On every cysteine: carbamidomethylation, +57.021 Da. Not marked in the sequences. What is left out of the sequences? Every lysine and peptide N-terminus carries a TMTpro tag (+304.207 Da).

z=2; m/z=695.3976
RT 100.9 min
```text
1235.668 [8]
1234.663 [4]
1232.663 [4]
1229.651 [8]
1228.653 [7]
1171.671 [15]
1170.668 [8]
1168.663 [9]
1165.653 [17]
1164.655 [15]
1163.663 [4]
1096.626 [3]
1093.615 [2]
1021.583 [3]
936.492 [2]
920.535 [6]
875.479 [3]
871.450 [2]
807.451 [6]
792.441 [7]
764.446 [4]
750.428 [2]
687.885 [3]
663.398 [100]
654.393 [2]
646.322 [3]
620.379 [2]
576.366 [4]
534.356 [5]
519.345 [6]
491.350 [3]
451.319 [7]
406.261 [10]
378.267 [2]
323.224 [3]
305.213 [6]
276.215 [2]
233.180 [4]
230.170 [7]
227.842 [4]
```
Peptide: LSASEM(ox)K [0.90]
Chemical formula: C47[13C]14H106N10[15N]4O19S
Theoretical neutral mass: 1388.7830 Da
Precursor error: -1.7 ppm
Intensity explained: 44%
Cleavages seen: 4 of 6
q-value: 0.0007
From protein: Calcium and integrin-binding protein 1 (CIB1, Q99828)
Protein's organism: Homo sapiens
Precursor neutral mass: 1388.781 Da
Residues whose order the peaks leave open: L1-A3
Labelled peaks:
```text
1235.668 [8] unassigned
1234.663 [4] unassigned
1232.663 [4] unassigned
1229.651 [8] unassigned
1228.653 [7] unassigned
1171.671 [15] unassigned
1170.668 [8] unassigned
1168.663 [9] unassigned
1165.653 [17] unassigned
1164.655 [15] unassigned
1163.663 [4] unassigned
1096.626 [3] unassigned
1093.615 [2] unassigned
1021.583 [3] unassigned
936.492 [2] unassigned
920.535 [6] unassigned
875.479 [3] b6-CH4SO
871.450 [2] unassigned
807.451 [6] unassigned
792.441 [7] b5
764.446 [4] a5
750.428 [2] y4-CH4SO
687.885 [3] unassigned
663.398 [100] b4
654.393 [2] unassigned
646.322 [3] unassigned
620.379 [2] unassigned
576.366 [4] b3
534.356 [5] y2-CH4SO
519.345 [6] unassigned
491.350 [3] unassigned
451.319 [7] y1
406.261 [10] unassigned
378.267 [2] unassigned
323.224 [3] unassigned
305.213 [6] tag ion
276.215 [2] unassigned
233.180 [4] unassigned
230.170 [7] unassigned
227.842 [4] unassigned
```

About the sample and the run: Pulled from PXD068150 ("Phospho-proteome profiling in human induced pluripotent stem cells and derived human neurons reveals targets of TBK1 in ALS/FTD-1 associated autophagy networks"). The biological material was derived from Homo sapiens. Recorded for this sample: method: TMTpro 18-plex, Orbitrap HCD MS2. Cleavage enzyme: trypsin. Fragmented using HCD.